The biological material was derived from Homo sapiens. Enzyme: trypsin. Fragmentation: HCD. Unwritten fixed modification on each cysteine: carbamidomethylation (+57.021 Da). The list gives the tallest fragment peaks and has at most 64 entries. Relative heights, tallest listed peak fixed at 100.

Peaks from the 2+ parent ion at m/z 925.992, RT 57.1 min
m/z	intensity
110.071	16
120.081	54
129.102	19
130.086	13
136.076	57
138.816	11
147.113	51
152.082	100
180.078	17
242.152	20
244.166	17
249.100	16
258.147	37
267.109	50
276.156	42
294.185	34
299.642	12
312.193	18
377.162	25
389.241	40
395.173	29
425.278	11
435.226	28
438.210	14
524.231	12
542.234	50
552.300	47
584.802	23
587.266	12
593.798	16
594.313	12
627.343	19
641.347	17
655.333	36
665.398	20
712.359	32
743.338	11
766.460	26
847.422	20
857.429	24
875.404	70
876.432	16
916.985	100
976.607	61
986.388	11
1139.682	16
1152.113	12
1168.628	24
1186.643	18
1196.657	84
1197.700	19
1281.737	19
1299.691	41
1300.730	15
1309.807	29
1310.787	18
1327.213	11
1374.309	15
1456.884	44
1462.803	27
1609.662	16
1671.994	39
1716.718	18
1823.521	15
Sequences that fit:
1. [Acetyl]-HSQFLGYPITLYLEK, low, 50%
2. [Acetyl]-HSQFIGYPITLYLEK, low, 50%
Leucine and isoleucine cannot be told apart here.
Marked peaks for the first candidate: imm H 110.071, imm F 120.081, y1-H2O 129.102, y1-NH3 130.086, imm Y 136.076, y1 147.113, a1 152.082, b1 180.078, b2-H2O 249.100, y2-H2O 258.147, b2 267.109, y2 276.156, internal-PIT 312.193, b3-H2O 377.162, y3 389.241, b3 395.173, internal-PITL 425.278, b7++ 438.210, b4-H2O 524.231, b4 542.234, y4 552.300, b10-H2O++ 584.802, b10++ 593.798, b11-H2O++ 641.347, y5 665.398, b7 875.404, precursor-H2O++ 916.985, y10 1196.657, b11 1299.691